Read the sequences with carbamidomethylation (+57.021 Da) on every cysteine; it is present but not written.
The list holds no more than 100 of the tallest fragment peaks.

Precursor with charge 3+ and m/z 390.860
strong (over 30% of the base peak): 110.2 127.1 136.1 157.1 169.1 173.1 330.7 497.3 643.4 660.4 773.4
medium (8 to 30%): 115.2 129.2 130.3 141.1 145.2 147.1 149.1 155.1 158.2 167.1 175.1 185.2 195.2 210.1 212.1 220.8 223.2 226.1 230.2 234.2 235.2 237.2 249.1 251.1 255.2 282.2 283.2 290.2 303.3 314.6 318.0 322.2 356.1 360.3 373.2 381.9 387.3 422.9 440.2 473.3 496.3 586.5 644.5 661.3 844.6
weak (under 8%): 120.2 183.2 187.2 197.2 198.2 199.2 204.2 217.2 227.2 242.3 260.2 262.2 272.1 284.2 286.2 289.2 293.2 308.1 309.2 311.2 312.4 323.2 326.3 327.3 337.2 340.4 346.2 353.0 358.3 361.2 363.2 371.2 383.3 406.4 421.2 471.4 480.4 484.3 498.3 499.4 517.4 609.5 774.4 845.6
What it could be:
* DGGPAIYGHQR	firm, 99%
Elemental formula: C50H75N17O16
Calculated monoisotopic mass: 1169.5578 Da
Intensity explained: 45%
Cleavages seen: 9 of 10
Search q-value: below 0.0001
Order not shown by the fragments: D1-G2
Ions assigned:
110.2 → imm H
660.4 → y5
497.3 → y4
173.1 → b2
330.7 → y5++
157.1 → y1-H2O
136.1 → imm Y
773.4 → y6
175.1 → y1
212.1 → b3-H2O
422.9 → y7++
387.3 → y6++
249.1 → y4++
844.6 → y7
661.3 → y5 13C
303.3 → y2
155.1 → b2-H2O
220.8 → y3++ or y5+++
440.2 → y3
230.2 → b3
498.3 → y4 13C
774.4 → y6 13C
845.6 → y7 13C
286.2 → y2-NH3
471.4 → y8++

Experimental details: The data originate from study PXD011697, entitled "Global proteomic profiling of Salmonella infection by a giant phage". The biological source of the sample is Salmonella phage SPN3US. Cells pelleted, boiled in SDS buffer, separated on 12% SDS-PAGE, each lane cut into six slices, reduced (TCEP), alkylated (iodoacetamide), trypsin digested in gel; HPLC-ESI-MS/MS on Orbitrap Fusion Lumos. Conditions of this sample: material: cells; medium: M9CA medium with glucose. Peptides were produced with trypsin as the protease. For these measurements the instrument was Orbitrap Fusion Lumos. Fragment masses are of low resolution, good to about 0.5 m/z.